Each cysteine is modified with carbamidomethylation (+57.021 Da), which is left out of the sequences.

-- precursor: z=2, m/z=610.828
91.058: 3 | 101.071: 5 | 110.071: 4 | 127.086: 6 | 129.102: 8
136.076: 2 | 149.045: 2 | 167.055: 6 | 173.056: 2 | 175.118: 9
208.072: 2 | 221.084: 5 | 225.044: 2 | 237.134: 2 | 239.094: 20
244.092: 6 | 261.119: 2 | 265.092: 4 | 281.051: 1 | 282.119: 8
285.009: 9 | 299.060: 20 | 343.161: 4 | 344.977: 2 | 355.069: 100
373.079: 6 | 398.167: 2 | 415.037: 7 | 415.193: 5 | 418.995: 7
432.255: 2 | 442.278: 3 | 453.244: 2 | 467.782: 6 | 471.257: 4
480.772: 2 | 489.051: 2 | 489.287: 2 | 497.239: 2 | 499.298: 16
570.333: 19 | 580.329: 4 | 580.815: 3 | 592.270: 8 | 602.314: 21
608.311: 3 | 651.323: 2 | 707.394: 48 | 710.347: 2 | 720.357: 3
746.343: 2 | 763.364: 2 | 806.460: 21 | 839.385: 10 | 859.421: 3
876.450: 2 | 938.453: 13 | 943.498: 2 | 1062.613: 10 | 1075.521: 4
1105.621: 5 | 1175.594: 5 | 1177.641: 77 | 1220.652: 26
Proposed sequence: DGAK[Carbamyl]VHAGPAVR, probability 90%
Mods: carbamylation on K4
Share of listed intensity explained: 33%
Bonds covered: 9 of 11
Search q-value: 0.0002
Source protein: Dihydrolipoyllysine-residue acetyltransferase component of pyruvate dehydrogenase complex (aceF, Q59638)
Location: 243-254
Organism: Pseudomonas aeruginosa
Observed mass: 1219.641 Da
Order not shown by the fragments: P9-V11
Labelled peaks:
- y1, 175.118
- y4, 442.278
- y5, 499.298
- y6, 570.333
- y7, 707.394
- y8, 806.460
- y9++, 489.287
- y11, 1105.621
- b2, 173.056
- b3, 244.092
- b4, 415.193
- b6, 651.323
- y9-NH3++, 480.772
- b4-NH3, 398.167
- b5-NH3, 497.239
- parent-NH3++, 602.314
- parent, 1220.652
- Imm-H, 110.071

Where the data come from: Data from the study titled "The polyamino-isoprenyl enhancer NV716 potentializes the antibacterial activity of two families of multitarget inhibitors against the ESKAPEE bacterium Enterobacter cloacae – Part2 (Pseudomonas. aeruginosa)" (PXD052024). Sample origin: Pseudomonas aeruginosa BWHPSA046. Recorded for this sample: strain: PAO1; material: total cell lysate; extract: streptavidin enrichment of desthiobiotin-clicked proteins. The sample was digested using trypsin. Which instrument? Q Exactive Plus. The software merged each recognised isotope cluster into one peak at charge 1.